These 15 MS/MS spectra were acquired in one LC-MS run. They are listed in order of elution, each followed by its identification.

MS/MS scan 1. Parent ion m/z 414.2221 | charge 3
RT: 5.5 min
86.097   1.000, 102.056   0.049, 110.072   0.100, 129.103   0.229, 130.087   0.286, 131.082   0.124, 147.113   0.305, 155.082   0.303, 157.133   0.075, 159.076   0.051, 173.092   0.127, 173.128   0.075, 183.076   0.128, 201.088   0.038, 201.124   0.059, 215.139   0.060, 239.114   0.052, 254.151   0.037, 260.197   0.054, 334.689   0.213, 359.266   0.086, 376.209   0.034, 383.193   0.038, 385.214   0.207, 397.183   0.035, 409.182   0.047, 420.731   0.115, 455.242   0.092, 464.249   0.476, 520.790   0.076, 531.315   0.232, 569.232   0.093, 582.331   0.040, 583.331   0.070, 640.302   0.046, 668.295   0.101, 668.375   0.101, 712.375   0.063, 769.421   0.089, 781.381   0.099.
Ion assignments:
86.097 immonium L/I
102.056 a1
110.072 immonium H
129.103 y1-H2O
130.087 y1-NH3
131.082 internal SA-CO
147.113 y1
159.076 internal SA
173.092 a2
173.128 internal LS-CO
183.076 b2-H2O
201.088 b2
201.124 internal LS
239.114 internal TH
260.197 y2
334.689 y6^2
359.266 y3
376.209 y7-H2O^2
383.193 b4-H2O
385.214 y7^2
397.183 internal SATH
409.182 internal HGDV
420.731 y8^2
455.242 y9-H2O^2
464.249 y9^2
520.790 y10^2
531.315 y5
668.375 y6
769.421 y7
Call: EALSATHGDVIK, probability 0.99

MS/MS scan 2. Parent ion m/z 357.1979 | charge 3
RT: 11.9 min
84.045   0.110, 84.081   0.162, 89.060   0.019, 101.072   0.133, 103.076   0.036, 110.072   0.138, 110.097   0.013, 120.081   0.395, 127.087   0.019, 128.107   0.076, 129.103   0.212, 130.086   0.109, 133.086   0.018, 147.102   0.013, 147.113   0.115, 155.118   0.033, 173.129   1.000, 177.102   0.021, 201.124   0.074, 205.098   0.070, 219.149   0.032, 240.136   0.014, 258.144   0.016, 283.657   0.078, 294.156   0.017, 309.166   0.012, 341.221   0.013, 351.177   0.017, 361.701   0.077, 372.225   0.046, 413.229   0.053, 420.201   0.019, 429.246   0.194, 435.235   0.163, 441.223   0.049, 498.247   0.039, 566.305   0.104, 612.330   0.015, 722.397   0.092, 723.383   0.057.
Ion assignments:
84.045 immonium Q-NH3
84.081 immonium K-NH3
101.072 immonium Q
110.072 immonium H
120.081 immonium F
129.103 y1-H2O
130.086 y1-NH3
147.113 y1
173.129 a2
177.102 internal FG-CO
201.124 b2
205.098 internal FG
258.144 y2-NH3
283.657 y5^2
294.156 internal GVH
351.177 internal GVHG
361.701 y7^2
372.225 y3
420.201 internal HGPQ
429.246 y4
435.235 y8^2
441.223 internal FGVH
566.305 y5
722.397 y7
Call: TVFGVHGPQK, probability 0.99

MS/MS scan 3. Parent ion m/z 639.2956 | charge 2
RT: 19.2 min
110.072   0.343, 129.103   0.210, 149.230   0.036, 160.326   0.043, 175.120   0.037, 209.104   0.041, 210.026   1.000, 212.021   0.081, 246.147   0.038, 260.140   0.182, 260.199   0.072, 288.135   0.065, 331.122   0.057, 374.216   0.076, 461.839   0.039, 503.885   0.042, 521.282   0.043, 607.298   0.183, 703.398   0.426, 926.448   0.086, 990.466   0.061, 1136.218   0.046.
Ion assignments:
110.072 immonium H
175.120 y1
260.140 a2
288.135 b2
374.216 y3
521.282 y4
607.298 p-CH4SO^2
990.466 y8
Call: TWGM(ox)QHFAQR, probability 0.90

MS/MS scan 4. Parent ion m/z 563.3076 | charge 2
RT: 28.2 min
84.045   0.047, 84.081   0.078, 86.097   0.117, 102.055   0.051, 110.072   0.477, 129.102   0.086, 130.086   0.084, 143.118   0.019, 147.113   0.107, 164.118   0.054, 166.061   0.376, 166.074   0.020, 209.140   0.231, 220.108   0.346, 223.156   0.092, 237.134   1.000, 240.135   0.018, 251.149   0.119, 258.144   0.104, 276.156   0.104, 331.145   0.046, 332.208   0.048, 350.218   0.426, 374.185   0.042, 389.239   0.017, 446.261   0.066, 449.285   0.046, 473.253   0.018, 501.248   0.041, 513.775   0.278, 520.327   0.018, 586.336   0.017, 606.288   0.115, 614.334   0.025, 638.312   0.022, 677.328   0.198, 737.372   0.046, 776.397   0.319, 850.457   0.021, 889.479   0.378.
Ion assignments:
84.045 immonium E-H2O
84.081 immonium K-NH3
86.097 immonium L/I
102.055 immonium E
110.072 immonium H
129.102 y1-H2O
130.086 y1-NH3
147.113 y1
209.140 a2
223.156 internal HL-CO
237.134 b2
251.149 internal HL
258.144 y2-H2O
276.156 y2
331.145 internal VAC(cam)
332.208 b3-H2O
350.218 b3
389.239 y3
446.261 y4
449.285 b4
513.775 y9^2
520.327 b5
606.288 y5
677.328 y6
737.372 b7
776.397 y7
850.457 b8
889.479 y8
Call: VHLVAC(cam)GIEK, probability 0.99

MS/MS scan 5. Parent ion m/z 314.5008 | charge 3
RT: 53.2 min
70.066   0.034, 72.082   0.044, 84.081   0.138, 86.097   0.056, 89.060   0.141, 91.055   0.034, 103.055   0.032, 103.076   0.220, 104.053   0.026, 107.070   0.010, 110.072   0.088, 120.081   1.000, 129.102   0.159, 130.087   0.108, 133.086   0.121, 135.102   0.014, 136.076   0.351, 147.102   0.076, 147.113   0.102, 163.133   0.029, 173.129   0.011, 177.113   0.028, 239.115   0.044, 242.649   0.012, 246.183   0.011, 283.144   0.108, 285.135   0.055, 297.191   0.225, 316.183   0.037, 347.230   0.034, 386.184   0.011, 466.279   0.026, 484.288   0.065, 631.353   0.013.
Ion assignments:
72.082 immonium V
84.081 immonium K-NH3
110.072 immonium H
120.081 immonium F
129.102 y1-H2O
130.087 y1-NH3
136.076 immonium Y
147.113 y1
239.115 internal HT
242.649 y4^2
246.183 y2
283.144 a2
285.135 internal FH
316.183 y5^2
347.230 y3
386.184 internal FHT
466.279 y4-H2O
484.288 y4
631.353 y5
Call: FYFHTVK, probability 0.99

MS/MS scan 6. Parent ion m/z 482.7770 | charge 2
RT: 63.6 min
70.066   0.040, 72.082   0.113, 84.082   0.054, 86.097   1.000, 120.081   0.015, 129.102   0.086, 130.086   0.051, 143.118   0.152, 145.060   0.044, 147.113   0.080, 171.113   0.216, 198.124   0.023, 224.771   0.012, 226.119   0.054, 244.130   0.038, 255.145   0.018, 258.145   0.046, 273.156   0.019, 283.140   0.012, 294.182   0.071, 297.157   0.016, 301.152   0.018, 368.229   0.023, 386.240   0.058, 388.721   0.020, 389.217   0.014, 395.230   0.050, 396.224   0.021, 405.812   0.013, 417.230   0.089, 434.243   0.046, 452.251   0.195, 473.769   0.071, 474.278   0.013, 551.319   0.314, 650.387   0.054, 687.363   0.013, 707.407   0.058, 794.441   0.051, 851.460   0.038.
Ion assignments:
72.082 immonium V
84.082 immonium K-NH3
86.097 immonium L/I
120.081 immonium F
129.102 y1-H2O
130.086 y1-NH3
143.118 a2
145.060 internal GS
147.113 y1
171.113 b2
226.119 internal SGV-H2O
244.130 internal SGV
258.145 b3
294.182 y2
297.157 b4-H2O
301.152 internal GSGV
388.721 y8-H2O^2
395.230 y3
396.224 b5-H2O
417.230 y9-H2O^2
434.243 y4-H2O
452.251 y4
473.769 p-H2O^2
551.319 y5
650.387 y6
707.407 y7
794.441 y8
851.460 y9
Call: LGSGVVGTFK, probability 0.99

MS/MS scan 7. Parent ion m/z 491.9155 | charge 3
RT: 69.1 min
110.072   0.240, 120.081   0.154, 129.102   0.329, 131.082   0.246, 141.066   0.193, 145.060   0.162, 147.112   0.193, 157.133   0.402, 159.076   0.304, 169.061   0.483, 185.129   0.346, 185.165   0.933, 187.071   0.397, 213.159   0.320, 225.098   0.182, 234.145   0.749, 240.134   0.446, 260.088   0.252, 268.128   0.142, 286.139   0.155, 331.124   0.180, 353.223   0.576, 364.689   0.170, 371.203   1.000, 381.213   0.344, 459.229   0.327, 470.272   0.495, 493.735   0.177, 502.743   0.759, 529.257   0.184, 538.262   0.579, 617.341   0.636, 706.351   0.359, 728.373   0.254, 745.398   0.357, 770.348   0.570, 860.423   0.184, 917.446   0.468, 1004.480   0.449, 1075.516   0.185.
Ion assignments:
110.072 immonium H
120.081 immonium F
129.102 y1-H2O
145.060 internal SG
147.112 y1
157.133 internal IA-CO
159.076 a2
169.061 b2-H2O
185.129 internal IA
185.165 internal VI-CO
187.071 b2
213.159 internal VI
225.098 internal HS
234.145 y2
260.088 internal SGD
268.128 b3-H2O
286.139 b3
331.124 internal ASGD
364.689 y6-NH3^2
371.203 y3
381.213 b4-H2O
459.229 y8^2
470.272 y4
493.735 y9-H2O^2
502.743 y9^2
529.257 y10-H2O^2
538.262 y10^2
617.341 y5
728.373 y6-NH3
745.398 y6
860.423 y7
917.446 y8
1075.516 y10
Call: EGVIASGDQFVHSK, probability 0.99

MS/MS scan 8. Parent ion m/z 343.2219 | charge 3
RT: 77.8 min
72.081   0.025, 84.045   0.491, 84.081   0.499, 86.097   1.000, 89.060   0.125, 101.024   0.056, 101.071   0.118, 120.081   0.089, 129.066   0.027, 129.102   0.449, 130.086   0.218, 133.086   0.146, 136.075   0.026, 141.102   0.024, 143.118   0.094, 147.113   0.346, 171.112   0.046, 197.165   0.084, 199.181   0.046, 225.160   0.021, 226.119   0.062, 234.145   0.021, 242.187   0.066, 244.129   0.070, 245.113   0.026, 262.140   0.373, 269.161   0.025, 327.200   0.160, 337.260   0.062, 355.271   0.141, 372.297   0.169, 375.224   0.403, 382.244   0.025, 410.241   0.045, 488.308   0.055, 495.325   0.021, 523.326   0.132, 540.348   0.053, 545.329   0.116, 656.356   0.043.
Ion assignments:
84.045 immonium Q-NH3
84.081 immonium K-NH3
86.097 immonium L/I
101.071 immonium Q
129.102 y1-H2O
130.086 y1-NH3
143.118 internal GL-CO
147.113 y1
171.112 internal GL
225.160 b2-NH3
242.187 b2
244.129 y2-H2O
245.113 y2-NH3
262.140 y2
337.260 b3-H2O
355.271 b3
375.224 y3
488.308 y4
523.326 b5-NH3
540.348 b5
545.329 y5
656.356 y6-NH3
Call: KLIQGLLDK, probability 0.99

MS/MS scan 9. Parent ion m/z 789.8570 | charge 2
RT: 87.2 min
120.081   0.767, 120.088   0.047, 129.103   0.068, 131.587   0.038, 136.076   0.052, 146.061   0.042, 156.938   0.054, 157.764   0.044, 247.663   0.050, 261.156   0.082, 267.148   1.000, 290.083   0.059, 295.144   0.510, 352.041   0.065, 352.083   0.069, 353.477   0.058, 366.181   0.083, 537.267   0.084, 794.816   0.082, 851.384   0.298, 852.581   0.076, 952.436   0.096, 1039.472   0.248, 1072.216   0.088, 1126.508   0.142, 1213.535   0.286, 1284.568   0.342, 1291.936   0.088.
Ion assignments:
120.081 immonium F
129.103 y1-H2O
261.156 y2
267.148 a2
295.144 b2
366.181 b3
537.267 y4
851.384 y7
952.436 y8
1039.472 y9
1126.508 y10
1213.535 y11
1284.568 y12
Call: FFASSSTGEQFENK, probability 0.99

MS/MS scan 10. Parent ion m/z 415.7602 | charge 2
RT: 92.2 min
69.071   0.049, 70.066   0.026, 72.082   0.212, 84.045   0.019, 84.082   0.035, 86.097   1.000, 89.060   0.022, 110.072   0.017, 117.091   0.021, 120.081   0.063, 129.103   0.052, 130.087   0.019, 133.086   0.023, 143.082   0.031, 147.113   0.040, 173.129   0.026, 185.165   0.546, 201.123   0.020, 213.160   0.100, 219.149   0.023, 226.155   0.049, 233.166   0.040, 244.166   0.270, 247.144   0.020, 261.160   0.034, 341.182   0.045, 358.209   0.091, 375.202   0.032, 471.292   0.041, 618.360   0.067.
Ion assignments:
70.066 immonium P
72.082 immonium V
84.082 immonium K-NH3
86.097 immonium L/I
120.081 immonium F
129.103 y1-H2O
130.087 y1-NH3
147.113 y1
185.165 a2
213.160 b2
219.149 internal VF-CO
226.155 y2-H2O
233.166 internal FL-CO
244.166 y2
247.144 internal VF
261.160 internal FL
341.182 y3-NH3
358.209 y3
375.202 internal FLN
471.292 y4
618.360 y5
Call: IVFLNPK, probability 0.99

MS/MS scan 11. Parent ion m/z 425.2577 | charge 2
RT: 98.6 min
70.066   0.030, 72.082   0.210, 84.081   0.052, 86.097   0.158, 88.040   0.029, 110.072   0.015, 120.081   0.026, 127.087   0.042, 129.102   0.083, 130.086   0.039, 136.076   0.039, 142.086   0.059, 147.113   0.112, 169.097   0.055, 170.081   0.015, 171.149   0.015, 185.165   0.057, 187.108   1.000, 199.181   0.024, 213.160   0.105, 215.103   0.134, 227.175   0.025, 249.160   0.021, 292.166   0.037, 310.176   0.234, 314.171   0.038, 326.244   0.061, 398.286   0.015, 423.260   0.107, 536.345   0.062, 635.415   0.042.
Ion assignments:
72.082 immonium V
84.081 immonium K-NH3
86.097 immonium L/I
88.040 a1
129.102 y1-H2O
130.086 y1-NH3
136.076 immonium Y
147.113 y1
185.165 internal VL-CO
187.108 a2
199.181 internal LI-CO
213.160 internal VL
215.103 b2
227.175 internal LI
292.166 y2-H2O
310.176 y2
314.171 b3
326.244 internal VLI
423.260 y3
536.345 y4
635.415 y5
Call: DVVLIYK, probability 0.99

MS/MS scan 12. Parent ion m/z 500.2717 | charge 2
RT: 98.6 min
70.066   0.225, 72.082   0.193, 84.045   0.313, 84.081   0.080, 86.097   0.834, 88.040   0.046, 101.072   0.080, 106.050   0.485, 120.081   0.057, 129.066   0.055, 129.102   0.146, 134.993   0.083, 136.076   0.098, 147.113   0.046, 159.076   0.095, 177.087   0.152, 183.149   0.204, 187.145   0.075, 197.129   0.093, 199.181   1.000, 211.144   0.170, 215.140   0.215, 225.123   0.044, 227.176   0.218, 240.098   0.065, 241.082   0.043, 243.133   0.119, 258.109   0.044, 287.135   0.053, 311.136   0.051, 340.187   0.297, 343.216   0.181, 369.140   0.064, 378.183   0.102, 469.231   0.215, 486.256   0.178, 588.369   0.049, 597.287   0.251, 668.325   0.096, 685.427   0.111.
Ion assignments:
70.066 immonium P
84.045 immonium E-H2O
86.097 immonium L/I
88.040 y1-H2O
101.072 immonium Q
106.050 y1
159.076 y2-H2O
177.087 y2
183.149 internal IP-CO
199.181 a2
211.144 internal IP
215.140 internal LE-CO
225.123 internal LE-H2O
227.176 b2
240.098 internal EQ-H2O
243.133 internal LE
258.109 internal EQ
287.135 y3-H2O
340.187 internal PLE
469.231 internal PLEE
597.287 internal PLEEQ
668.325 internal PLEEQA
Call: LIPLEEQAS, probability 0.90

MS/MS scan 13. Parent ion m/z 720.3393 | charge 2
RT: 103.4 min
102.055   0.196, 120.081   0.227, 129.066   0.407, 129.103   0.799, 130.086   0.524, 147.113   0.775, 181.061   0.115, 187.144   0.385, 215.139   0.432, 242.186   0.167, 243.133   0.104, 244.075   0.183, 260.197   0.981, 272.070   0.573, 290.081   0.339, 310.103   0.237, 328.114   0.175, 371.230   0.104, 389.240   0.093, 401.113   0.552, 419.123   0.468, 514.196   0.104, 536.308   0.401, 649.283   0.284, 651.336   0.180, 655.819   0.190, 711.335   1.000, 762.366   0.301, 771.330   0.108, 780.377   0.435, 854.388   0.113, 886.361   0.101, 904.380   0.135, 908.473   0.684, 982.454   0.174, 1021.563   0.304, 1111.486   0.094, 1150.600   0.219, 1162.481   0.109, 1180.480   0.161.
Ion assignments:
102.055 a1
120.081 immonium F
129.103 y1-H2O
130.086 y1-NH3
147.113 y1
215.139 internal EI-CO
242.186 y2-H2O
243.133 internal EI
260.197 y2
272.070 b2-H2O
290.081 b2
371.230 y3-H2O
389.240 y3
401.113 b3-H2O
419.123 b3
514.196 b4-H2O
536.308 y4
651.336 y5
655.819 y10^2
711.335 p-H2O^2
762.366 y6-H2O
771.330 b6-H2O
780.377 y6
886.361 b7-H2O
904.380 b7
908.473 y7
1021.563 y8
1150.600 y9
1162.481 b9-H2O
1180.480 b9
Call: EC(cam)EIKEDFELK, probability 0.99

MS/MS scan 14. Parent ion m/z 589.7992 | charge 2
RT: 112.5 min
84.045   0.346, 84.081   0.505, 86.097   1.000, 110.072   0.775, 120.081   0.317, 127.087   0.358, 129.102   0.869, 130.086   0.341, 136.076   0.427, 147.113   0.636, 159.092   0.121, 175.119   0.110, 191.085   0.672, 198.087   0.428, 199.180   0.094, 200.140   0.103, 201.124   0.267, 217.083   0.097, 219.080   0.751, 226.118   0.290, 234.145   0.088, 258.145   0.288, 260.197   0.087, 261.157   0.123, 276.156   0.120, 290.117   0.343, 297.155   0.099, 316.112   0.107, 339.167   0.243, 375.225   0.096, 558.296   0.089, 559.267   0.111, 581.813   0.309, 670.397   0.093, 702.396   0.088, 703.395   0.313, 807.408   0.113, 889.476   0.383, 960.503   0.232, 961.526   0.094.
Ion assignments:
84.045 immonium E-H2O
84.081 immonium K-NH3
86.097 immonium L/I
129.102 y1-H2O
130.086 y1-NH3
147.113 y1
159.092 immonium W
191.085 a2
219.080 b2
226.118 b3-CH4SO
258.145 y2-H2O
276.156 y2
290.117 b3
375.225 y3
703.395 y6
889.476 y7
Call: M(ox)AAWNTLVEK, probability 0.99

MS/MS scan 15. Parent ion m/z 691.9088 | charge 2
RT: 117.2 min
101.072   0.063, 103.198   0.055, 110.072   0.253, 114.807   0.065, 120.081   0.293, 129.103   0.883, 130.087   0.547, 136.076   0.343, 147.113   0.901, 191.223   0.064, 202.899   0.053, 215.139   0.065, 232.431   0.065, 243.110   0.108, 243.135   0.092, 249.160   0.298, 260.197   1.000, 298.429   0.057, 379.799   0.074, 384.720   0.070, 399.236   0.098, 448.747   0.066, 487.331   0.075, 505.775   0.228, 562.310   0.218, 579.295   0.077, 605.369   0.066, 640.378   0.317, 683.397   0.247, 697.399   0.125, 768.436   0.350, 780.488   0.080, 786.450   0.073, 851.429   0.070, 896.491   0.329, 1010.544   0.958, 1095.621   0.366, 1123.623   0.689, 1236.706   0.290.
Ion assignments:
101.072 immonium Q
129.103 y1-H2O
130.087 y1-NH3
147.113 y1
215.139 internal LE-CO
243.110 internal QN
243.135 internal LE
260.197 y2
384.720 b7^2
399.236 b3
448.747 b8^2
505.775 b9^2
562.310 b10^2
640.378 b5
683.397 p-NH3^2
697.399 b6
768.436 b7
896.491 b8
1010.544 b9
1095.621 y10-H2O
1123.623 b10
1236.706 b11
Call: RLELQGAQNILK, probability 0.99

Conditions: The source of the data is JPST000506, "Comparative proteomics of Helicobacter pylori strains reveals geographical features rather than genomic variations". The sample: organism: Helicobacter pylori. The proteins had been digested by trypsin.